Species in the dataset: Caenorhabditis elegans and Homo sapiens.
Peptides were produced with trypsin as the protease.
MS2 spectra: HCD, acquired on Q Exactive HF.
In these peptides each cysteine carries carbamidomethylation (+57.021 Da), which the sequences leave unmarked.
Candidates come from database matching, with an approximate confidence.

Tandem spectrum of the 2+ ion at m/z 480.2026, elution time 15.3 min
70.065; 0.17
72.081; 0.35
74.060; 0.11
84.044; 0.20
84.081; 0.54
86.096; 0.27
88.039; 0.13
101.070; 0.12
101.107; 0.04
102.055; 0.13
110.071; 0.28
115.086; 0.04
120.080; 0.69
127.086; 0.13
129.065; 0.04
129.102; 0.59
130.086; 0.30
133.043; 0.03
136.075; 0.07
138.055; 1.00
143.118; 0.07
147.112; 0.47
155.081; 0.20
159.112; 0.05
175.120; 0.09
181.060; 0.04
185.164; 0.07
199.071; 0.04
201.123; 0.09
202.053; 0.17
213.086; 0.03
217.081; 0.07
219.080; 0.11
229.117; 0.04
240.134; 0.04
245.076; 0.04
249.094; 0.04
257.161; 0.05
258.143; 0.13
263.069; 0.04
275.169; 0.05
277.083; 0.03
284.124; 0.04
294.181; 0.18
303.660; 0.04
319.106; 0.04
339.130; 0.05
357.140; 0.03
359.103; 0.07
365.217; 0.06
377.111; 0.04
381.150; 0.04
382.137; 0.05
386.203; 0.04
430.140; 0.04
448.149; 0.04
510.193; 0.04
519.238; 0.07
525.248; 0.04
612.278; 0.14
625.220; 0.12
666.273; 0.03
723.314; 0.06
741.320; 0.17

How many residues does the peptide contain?
Number of residues: 8.

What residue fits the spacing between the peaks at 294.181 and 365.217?
The spacing comes out at 71.036. That corresponds to alanine (A), residue mass 71.037.

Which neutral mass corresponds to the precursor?
958.391 Da, i.e. (m/z − 1.00728) × 2.

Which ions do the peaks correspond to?
147.112 is y1 +K, 294.181 is y2 +F, 365.217 is y3 +A, 525.248 is y4 +C, 612.278 is y5 +S, 741.320 is y6 +E, 219.080 is b2 +AM[Oxidation], 129.102 is y1-H2O, 130.086 is y1-NH3, 723.314 is y6-H2O, 155.081 is b2-CH4SO, 284.124 is b3-CH4SO, 319.106 is SCA internal, 359.103 is ESC-H2O internal, 377.111 is ESC internal, 448.149 is ESCA internal, 84.044 is immonium E-H2O, 84.081 is immonium K-NH3, 101.107 is immonium K, 102.055 is immonium E, 120.080 is immonium F, 133.043 is immonium C(cam)

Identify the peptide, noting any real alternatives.
1) AM[Oxidation]ESCAFK: 0.99
Further peaks fit a co-eluting peptide: DEHQDFM[Oxidation]DEQK/3 at m/z 479.86, with 245.076 is b2, 275.169 is y2, 382.137 is b3, 510.193 is b4, 519.238 is y4, 625.220 is b5, 666.273 is y5